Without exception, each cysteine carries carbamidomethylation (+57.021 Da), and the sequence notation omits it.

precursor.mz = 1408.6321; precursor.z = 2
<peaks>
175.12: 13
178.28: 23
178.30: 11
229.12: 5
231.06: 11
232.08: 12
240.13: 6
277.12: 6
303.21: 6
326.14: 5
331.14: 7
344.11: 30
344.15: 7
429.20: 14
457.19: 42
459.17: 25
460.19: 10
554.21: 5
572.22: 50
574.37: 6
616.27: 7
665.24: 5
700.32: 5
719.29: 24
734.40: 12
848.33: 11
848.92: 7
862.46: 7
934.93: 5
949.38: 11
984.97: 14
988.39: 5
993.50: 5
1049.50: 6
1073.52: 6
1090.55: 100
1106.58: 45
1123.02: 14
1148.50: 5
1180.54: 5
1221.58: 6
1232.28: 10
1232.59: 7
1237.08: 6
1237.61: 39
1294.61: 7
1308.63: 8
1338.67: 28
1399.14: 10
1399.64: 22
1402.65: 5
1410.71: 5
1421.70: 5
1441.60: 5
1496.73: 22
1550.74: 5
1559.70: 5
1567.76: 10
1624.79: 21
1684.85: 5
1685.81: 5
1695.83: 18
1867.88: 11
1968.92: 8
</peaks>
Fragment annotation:
229.12 internal DL
231.06 internal DD
277.12 internal FE
303.21 y2
344.11 b3
344.15 internal DDL
429.20 a4
457.19 b4
459.17 internal DDLD
554.21 b5-H2O
572.22 b5
574.37 y5
719.29 b6
734.40 y6
848.33 b7
862.46 y7
949.38 b8
984.97 y19²⁺
988.39 b9-H2O
993.50 y8
1049.50 y20²⁺
1073.52 y9-NH3
1090.55 y9
1123.02 y21²⁺
1180.54 y22²⁺
1237.08 y23²⁺
1237.61 y10
1338.67 y11
1399.64 parent-H2O²⁺
1496.73 y13
1550.74 y14-NH3
1567.76 y14
1624.79 y15
1695.83 y16
1867.88 y18
1968.92 y19
Peptide matches:
1. [Acetyl]-ADDLDFETGDAGASATFPMQCSALRK (99%)
Formula: C118H182N32O44S2; Calculated mass: 2815.2429 Da; Precursor error: +2.4 ppm; Order not fixed by the main ion series: A1-D3, G9-D10, S14-A15, S22-L24, R25-K26

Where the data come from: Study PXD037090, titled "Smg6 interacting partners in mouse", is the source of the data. Sample origin: Mus musculus. Conditions of this sample: material: chromatoid body from testis; genotype: Smg6 germ-cell conditional knockout (Ngn3-Cre); extract: DDX4 immunoprecipitation (chromatoid body isolation). Proteins were proteolysed with trypsin. Peptides were fragmented with HCD and the spectra were recorded on LTQ Orbitrap Elite.